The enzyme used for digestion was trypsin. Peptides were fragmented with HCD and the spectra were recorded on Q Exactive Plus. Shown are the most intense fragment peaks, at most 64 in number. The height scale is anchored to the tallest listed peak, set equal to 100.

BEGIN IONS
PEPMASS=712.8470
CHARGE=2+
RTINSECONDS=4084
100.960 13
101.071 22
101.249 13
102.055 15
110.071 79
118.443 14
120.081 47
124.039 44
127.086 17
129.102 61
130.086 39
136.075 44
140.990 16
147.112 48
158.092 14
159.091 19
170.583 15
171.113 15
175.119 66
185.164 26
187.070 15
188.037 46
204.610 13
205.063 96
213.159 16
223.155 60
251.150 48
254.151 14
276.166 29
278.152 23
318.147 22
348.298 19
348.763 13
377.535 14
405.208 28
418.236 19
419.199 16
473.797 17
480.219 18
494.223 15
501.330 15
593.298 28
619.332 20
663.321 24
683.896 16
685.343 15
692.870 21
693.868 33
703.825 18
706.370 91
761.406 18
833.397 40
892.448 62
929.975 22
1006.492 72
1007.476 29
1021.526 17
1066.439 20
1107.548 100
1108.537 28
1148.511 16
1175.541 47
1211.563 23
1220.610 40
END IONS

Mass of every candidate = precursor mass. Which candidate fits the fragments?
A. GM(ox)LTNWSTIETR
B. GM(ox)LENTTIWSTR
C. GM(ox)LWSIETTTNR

Option: A; peptide: GM(ox)LTNWSTIETR.

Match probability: 99%
Labelled peaks: 102.055 imm. E | 158.092 y1-NH3+ | 159.091 imm. W | 175.119 y1+ | 205.063 b2+ | 254.151 b3-CH4SO+ | 276.166 y2+ | 318.147 b3+ | 405.208 y3+ | 419.199 b4+ | 706.370 y6+ | 892.448 y7+ | 1006.492 y8+ | 1107.548 y9+